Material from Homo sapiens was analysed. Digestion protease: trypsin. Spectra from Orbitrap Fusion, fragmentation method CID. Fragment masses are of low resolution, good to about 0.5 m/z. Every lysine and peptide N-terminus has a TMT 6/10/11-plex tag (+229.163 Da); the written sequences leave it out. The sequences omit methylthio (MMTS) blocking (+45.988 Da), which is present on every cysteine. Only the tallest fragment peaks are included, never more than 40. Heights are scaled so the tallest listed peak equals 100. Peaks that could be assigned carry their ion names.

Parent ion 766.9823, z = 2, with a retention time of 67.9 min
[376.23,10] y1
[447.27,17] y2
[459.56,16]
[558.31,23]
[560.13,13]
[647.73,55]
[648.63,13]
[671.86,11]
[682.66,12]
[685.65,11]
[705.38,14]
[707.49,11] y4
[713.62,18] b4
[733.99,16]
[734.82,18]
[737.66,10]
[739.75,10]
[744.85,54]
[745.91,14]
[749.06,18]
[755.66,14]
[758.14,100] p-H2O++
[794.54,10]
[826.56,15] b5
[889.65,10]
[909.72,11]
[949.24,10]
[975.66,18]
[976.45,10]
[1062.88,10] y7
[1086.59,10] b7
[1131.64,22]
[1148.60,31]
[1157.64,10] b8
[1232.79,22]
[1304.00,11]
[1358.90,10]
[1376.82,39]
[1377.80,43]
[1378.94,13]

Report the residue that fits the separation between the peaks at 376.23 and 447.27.
Peak-to-peak difference 71.04; matches alanine (A), residue mass 71.04.

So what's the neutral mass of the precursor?
Multiplying (m/z − 1.00728) by 2 gives a neutral mass of 1531.950 Da.

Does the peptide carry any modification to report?
Negative.

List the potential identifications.
* LQNQLFIAK: confident

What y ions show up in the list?
y1, y2, y4 and y7.

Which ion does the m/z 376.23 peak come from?
That's y1 at m/z 376.23, in other words the last residue (K), charge 1+.

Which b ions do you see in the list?
b4, b5, b7 and b8.